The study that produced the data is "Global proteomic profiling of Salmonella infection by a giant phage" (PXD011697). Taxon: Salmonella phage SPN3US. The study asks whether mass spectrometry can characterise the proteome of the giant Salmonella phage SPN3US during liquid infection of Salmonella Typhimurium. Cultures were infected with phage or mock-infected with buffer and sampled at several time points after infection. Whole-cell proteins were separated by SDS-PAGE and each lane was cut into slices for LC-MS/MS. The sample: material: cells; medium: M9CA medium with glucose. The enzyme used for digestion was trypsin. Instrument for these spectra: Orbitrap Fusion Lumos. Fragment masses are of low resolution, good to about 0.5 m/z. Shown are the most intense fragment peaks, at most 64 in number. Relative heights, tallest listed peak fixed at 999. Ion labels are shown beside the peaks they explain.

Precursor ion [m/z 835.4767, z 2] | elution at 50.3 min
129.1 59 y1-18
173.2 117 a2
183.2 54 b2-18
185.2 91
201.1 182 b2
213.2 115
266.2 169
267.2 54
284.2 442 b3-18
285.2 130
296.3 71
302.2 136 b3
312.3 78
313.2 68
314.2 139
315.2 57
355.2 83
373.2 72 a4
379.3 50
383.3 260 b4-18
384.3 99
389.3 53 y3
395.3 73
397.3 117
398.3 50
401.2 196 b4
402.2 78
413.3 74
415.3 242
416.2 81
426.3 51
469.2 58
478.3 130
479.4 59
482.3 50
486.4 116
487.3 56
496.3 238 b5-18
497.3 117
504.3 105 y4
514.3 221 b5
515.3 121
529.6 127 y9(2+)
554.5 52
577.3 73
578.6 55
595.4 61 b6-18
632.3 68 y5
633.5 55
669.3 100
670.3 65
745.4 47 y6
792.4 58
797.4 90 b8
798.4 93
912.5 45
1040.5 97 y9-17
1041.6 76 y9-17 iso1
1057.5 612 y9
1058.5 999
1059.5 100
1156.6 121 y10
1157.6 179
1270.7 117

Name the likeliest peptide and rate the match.
VTTVLVPSQLQDKNK, confident, 99%

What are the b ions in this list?
b2, b3, b4, b5 and b8.

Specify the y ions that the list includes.
y3, y4, y5, y6, y9 and y10.